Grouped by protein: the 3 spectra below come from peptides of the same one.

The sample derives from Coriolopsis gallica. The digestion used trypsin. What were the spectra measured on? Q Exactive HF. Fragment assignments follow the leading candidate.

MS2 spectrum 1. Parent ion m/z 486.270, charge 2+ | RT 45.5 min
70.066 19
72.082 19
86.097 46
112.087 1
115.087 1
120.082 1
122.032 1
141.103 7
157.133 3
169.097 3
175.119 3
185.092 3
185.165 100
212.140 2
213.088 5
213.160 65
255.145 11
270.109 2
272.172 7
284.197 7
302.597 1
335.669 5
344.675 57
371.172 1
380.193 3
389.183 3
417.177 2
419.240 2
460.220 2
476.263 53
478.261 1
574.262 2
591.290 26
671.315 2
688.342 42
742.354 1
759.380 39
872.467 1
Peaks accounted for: y1 = 175.119, y2 = 272.172, y3 = 419.240, y4 = 476.263, y5 = 591.290, y6 = 688.342, y6++ = 344.675, y7 = 759.380, y7++ = 380.193, y8 = 872.467, b2 = 213.160, b3 = 284.197, y2-NH3 = 255.145, y5-NH3 = 574.262, y6-NH3 = 671.315, y6-H2O++ = 335.669, y7-NH3 = 742.354, a2 = 185.165, int. AP-CO = 141.103, int. AP = 169.097, int. PD-CO = 185.092, int. PD = 213.088, int. PDG = 270.109, int. PDGF = 417.177, imm(P) = 70.066, imm(V) = 72.082, imm(L/I) = 86.097, imm(R-NH3) = 112.087, imm(F) = 120.082
Interpretation: VIAPDGFPR (confidence 99%)

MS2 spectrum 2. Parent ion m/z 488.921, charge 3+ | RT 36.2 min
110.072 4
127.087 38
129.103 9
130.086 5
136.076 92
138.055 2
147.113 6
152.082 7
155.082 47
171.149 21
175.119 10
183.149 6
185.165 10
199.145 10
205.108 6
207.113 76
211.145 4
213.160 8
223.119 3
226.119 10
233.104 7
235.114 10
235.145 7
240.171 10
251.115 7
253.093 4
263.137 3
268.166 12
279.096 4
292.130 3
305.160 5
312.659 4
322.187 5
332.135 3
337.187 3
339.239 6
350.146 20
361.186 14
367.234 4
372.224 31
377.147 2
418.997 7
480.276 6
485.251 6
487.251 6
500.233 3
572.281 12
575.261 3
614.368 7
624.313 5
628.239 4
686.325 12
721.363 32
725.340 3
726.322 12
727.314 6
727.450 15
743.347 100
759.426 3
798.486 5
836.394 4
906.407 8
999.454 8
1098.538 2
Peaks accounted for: y1 = 147.113, y3 = 372.224, y4 = 487.251, y5 = 624.313, y5++ = 312.659, y6 = 721.363, y6++ = 361.186, y7 = 836.394, y8 = 999.454, y8++ = 500.233, b2 = 155.082, b3 = 268.166, b4 = 367.234, y1-H2O = 129.103, y1-NH3 = 130.086, a2 = 127.087, a3 = 240.171, a4 = 339.239, int. VV-CO = 171.149, int. PI-CO = 183.149, int. IV-CO = 185.165, int. VV = 199.145, int. PI = 211.145, int. IV = 213.160, int. PQ = 226.119, int. VY-CO = 235.145, int. HD = 253.093, int. VY = 263.137, int. YD = 279.096, int. DPH = 350.146, int. PHDPQ = 575.261, imm(H) = 110.072, imm(Y) = 136.076
Interpretation: GPIVVYDPHDPQK (confidence 99%)

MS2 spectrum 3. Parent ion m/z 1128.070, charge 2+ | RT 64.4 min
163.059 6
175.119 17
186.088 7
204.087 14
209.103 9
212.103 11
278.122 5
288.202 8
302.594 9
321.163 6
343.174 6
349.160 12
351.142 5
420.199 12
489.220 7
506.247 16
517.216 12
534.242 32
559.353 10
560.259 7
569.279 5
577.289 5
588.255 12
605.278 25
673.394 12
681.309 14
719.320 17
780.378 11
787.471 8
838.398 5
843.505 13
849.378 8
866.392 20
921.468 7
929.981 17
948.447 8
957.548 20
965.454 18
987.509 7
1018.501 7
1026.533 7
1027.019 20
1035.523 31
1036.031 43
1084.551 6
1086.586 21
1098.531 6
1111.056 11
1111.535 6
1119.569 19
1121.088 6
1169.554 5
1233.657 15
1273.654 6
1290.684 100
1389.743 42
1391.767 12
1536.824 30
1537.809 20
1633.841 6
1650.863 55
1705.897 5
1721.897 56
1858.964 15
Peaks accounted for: y1 = 175.119, y2 = 288.202, y5 = 559.353, y6 = 673.394, y8 = 843.505, y9 = 957.548, y10 = 1086.586, y11 = 1233.657, y12 = 1290.684, y13 = 1389.743, y14 = 1536.824, y15 = 1650.863, y16 = 1721.897, y17 = 1858.964, y17++ = 929.981, y19++ = 1035.523, b2 = 186.088, b5 = 534.242, b6 = 605.278, b7 = 719.320, b8 = 866.392, b9 = 965.454, b11 = 1169.554, y12-NH3 = 1273.654, y15-NH3 = 1633.841, y17-NH3++ = 921.468, y19-H2O++ = 1026.533, y19-NH3++ = 1027.019, b5-NH3 = 517.216, b6-NH3 = 588.255, b8-NH3 = 849.378, b9-NH3 = 948.447, a5 = 506.247, a6 = 577.289, a8 = 838.398, p-NH3++ = 1119.569, int. HA = 209.103, int. NP = 212.103, int. PNH = 349.160, int. PNHA = 420.199, int. PNHANF = 681.309, y19++ isotope = 1036.031, y14 isotope = 1537.809
Interpretation: ANPNHANFVGFENGINSAILR (confidence 99%)

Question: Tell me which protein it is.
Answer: laccase (lcc1, Q9P8G4).

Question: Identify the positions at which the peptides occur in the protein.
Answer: VIAPDGFPR (37-45), GPIVVYDPHDPQK (145-157), ANPNHANFVGFENGINSAILR (283-303).

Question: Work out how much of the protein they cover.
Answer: 8% (43 of 517 residues).